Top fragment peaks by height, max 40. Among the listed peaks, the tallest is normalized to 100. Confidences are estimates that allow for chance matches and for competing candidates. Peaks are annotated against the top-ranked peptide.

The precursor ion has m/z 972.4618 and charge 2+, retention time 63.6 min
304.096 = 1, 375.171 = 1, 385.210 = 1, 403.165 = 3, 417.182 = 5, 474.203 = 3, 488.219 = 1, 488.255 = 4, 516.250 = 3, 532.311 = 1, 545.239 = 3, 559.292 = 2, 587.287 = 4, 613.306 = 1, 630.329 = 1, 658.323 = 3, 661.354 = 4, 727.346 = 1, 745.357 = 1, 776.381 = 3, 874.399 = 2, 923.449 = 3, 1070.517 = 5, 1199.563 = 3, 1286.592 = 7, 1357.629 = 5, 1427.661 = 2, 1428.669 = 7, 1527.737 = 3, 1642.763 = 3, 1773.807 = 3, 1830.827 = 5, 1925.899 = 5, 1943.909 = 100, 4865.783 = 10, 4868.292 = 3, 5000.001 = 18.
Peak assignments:
- internal GMD, 304.096
- internal GMDV, 403.165
- b(4), 417.182
- a(5), 488.255
- b(5), 516.250
- y(4), 532.311
- a(6), 559.292
- b(6), 587.287
- a(7), 630.329
- b(7), 658.323
- y(5), 661.354
- b(8)-H2O, 727.346
- b(8), 745.357
- y(6), 776.381
- b(9), 874.399
- y(7), 923.449
- y(8), 1070.517
- y(9), 1199.563
- y(10), 1286.592
- y(11), 1357.629
- y(12), 1428.669
- y(13), 1527.737
- y(14), 1642.763
- y(15), 1773.807
- y(16), 1830.827
- parent, 1943.909
First choice: IGMDVAASEFFDEQEKK [0.99]
Calculated mass: 1942.8982 Da
Cleavages seen: 13 of 16
Neutral mass: 1942.909 Da
Stretches of unproven order: Q14-K17

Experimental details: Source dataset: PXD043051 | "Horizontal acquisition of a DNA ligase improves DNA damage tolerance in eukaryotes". The sample derives from Adineta vaga. The protein sample was treated with trypsin for digestion. The data come from timsTOF Pro.